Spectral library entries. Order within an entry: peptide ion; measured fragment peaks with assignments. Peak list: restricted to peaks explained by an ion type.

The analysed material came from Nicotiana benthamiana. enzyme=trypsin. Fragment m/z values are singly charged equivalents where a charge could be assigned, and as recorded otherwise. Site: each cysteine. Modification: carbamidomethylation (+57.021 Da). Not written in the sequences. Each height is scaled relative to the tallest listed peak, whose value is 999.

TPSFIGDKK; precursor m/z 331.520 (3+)
120.081	288	imm. F
129.102	567	y1-H2O
129.594	67	y2-NH3^2
130.086	198	y1-NH3
138.107	58	y2^2
147.113	465	y1
171.113	142	a2
199.108	52	b2
224.132	35	y4^2
275.208	260	y2
415.200	75	b4-H2O
433.209	120	b4
446.251	780	y8^2
560.340	279	y5
617.294	82	int. PSFIGD
707.409	157	y6
794.441	440	y7
873.484	68	y8-H2O
891.494	999	y8
992.541	118	p
Match confidence: very high

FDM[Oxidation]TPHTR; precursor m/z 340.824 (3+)
110.071	49	imm. H
112.087	27	imm. R-NH3
120.081	999	imm. F
158.092	24	y1-NH3
175.119	188	y1
235.108	52	a2
255.642	70	y4^2
297.161	88	y5-H2O^2
396.193	35	y3-NH3
413.225	30	y3
428.192	37	y7-H2O^2
492.267	21	y4-H2O
510.279	280	y4
611.325	113	y5
758.363	40	y6
809.391	64	y7-CH4SO
873.384	85	y7
1020.453	222	p
Match confidence: very high

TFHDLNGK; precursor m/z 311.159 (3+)
101.107	40	imm. K
110.071	331	imm. H
120.081	535	imm. F
129.102	553	y1-H2O
130.086	202	y1-NH3
147.113	449	y1
186.123	60	y2-H2O
187.107	49	y2-NH3
201.123	70	int. DL-CO
204.134	277	y2
221.128	92	a2
229.118	23	int. DL
242.104	40	b4-H2O^2
253.092	140	int. HD
257.140	161	int. FH-CO
285.134	362	int. FH
301.150	129	y3-NH3
318.177	189	y3
368.172	31	b3-H2O
386.183	29	b3
400.161	129	int. FHD
406.706	23	y7-H2O^2
431.261	89	y4
483.198	109	b4-H2O
501.209	123	b4
529.262	83	y5-NH3
546.288	443	y5
666.320	102	y6-NH3
683.347	999	y6
813.389	93	y7-NH3
830.415	586	y7
Match confidence: very high